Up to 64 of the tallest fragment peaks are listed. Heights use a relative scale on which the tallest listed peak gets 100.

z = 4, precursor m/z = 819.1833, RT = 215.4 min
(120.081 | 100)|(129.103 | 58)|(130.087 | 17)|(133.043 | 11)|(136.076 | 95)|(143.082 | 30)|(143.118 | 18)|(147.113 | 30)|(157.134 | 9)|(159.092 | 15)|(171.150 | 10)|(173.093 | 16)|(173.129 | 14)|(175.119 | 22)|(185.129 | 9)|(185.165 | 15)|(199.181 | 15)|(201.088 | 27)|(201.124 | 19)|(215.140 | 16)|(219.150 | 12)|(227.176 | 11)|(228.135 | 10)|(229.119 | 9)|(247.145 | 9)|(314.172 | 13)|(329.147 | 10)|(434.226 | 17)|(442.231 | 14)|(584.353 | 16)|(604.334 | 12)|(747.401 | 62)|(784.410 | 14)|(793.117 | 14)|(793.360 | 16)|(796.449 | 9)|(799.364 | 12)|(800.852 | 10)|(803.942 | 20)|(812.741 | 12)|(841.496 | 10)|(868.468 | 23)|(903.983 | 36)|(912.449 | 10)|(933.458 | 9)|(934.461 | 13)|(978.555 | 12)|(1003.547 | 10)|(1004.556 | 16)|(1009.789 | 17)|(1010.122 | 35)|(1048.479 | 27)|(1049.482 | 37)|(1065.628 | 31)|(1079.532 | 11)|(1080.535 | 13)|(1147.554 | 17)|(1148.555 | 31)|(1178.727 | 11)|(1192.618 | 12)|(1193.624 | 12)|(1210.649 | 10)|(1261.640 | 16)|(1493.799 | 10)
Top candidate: VFTLAESLGGYESLAELPSVMTHASVPALQR [90%]
Modified residues: none
Chemical formula: C146H233N37O46S
Precursor mass error: +8.8 ppm
Intensity explained: 37%
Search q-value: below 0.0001
Source protein: cystathionine gamma-lyase (692801, Q2F6B7)
Residues: 329-359
Organism: Bombyx mori
Fragment ions: immonium F 120.081, immonium Y 136.076, y14++ 747.401, y17++ 903.983, y16++ 868.468, y1 175.119, y15++ 803.942, y5 584.353, y11-NH3 1193.624, a2 219.150, y11-H2O 1192.618, y9 978.555, y8 841.496, y11 1210.649, y14 1493.799, int(LGG) 228.135, b2 247.145
Likely interfering peptide: AELAC(+57.02)VYSALILVDDDVAVTGEK/3 at m/z 817.76, with y1 147.113, b2 201.088, b3 314.172, y4 434.226, y6 604.334, y9 933.458, y10 1048.479, y11 1147.554

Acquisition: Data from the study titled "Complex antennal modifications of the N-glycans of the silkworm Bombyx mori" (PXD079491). Sample organism: Bombyx mori. The study characterises the N-glycome and N-glycoproteome of the silkworm Bombyx mori larvae and pupae, including virus-susceptible and virus-resistant strains, and finds glucuronylated and phosphorylcholine-modified glycans. The deposited run is a HILIC-enriched tryptic glycopeptide sample used to identify which proteins carry these glycans. Sample details: extract: HILIC glycopeptide enrichment, trypsin in-solution digest. Digestion: trypsin. The peptide ions were fragmented by HCD; the mass spectrometer was Q Exactive HF.